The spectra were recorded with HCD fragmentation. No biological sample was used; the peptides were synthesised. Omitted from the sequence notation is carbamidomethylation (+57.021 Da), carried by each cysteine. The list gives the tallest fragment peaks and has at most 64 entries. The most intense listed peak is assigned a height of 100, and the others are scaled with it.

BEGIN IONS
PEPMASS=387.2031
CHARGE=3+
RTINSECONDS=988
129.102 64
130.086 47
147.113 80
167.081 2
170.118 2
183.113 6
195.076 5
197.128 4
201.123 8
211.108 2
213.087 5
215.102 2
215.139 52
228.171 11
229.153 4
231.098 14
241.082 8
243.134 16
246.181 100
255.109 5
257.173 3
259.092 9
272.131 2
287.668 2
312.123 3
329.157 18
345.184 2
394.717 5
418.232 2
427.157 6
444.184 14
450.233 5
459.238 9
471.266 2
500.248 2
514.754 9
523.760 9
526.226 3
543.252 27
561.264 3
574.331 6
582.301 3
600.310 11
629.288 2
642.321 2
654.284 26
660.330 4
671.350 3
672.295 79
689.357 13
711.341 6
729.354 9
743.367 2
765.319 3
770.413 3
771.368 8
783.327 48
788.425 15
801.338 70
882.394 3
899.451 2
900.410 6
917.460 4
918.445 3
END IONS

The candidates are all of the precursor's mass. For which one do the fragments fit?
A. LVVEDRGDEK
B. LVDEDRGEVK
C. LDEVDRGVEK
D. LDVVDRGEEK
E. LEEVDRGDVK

Candidate E: LEEVDRGDVK. How many b and y ions match? 2 for A, 3 for B, 2 for C, 2 for D and 13 for E.

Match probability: 0.99
Explained peaks:
y(1): 147.113
y(2): 246.181
y(4): 418.232
y(5): 574.331
y(5)++: 287.668
y(6): 689.357
y(6)++: 345.184
y(7): 788.425
y(7)++: 394.717
y(8): 917.460
y(8)++: 459.238
y(9)++: 523.760
b(2): 243.134
y(1)-H2O: 129.102
y(1)-NH3: 130.086
y(2)-H2O: 228.171
y(2)-NH3: 229.153
y(6)-H2O: 671.350
y(7)-H2O: 770.413
y(8)-H2O: 899.451
y(8)-H2O++: 450.233
y(9)-H2O++: 514.754
a(2): 215.139
int(VD): 215.102
int(EE-CO): 231.098
int(EE-H2O): 241.082
int(EE): 259.092
int(DRG): 329.157
int(DRGD): 444.184
int(EVDR): 500.248